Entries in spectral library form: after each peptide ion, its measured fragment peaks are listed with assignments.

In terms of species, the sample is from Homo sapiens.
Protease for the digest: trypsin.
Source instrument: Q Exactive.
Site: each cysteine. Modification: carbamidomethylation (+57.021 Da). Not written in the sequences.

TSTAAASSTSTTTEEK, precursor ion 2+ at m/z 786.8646
    134.204:10
    136.210:9
    171.077:16 <b2-H2O>
    173.093:17 <TA internal>
    189.087:10 <b2>
    200.155:9
    226.118:11 <TAA-H2O internal>
    244.130:22 <TAA internal>
    254.113:11
    258.145:11 <y2-H2O>
    272.126:44 <b3-H2O>
    297.154:12
    343.161:24 <b4-H2O>
    396.188:11
    414.201:12 <b5-H2O>
    467.227:14
    506.244:25 <y4>
    607.295:16 <y5>
    795.375:15 <y7>
    983.447:18 <y9>
    1070.484:100 <y10>
    1141.526:80 <y11>
    1212.549:26 <y12>
Conf.: 99%

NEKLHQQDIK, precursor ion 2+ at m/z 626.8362
    127.050:3
    129.101:23 <y1-H2O>
    130.086:12 <y1-NH3>
    136.076:12
    143.117:3
    145.060:5
    147.113:21 <y1>
    157.133:4
    159.076:6
    166.060:4
    171.076:5
    175.119:6
    178.053:4
    184.072:10
    185.129:8
    210.025:7
    216.098:10 <a2>
    223.107:19
    226.118:5
    235.137:16
    240.134:4
    242.114:8
    251.103:20
    259.103:48
    262.139:21
    301.186:14
    329.182:12
    332.194:7
    344.192:11 <a3>
    365.188:5
    372.187:27 <b3>
    376.227:12
    384.704:12 <y6++>
    409.226:3
    425.247:5
    427.236:4
    433.243:11
    478.275:4
    485.235:5 <QQDI internal>
    516.277:6
    534.289:14
    554.806:9
    579.321:10
    605.338:14
    613.328:12 <y5-H2O>
    622.327:9 <b5>
    631.340:100 <y5>
    750.387:19 <b6>
    768.400:33 <y6>
    881.483:23 <y7>
    889.418:5
Conf.: 95%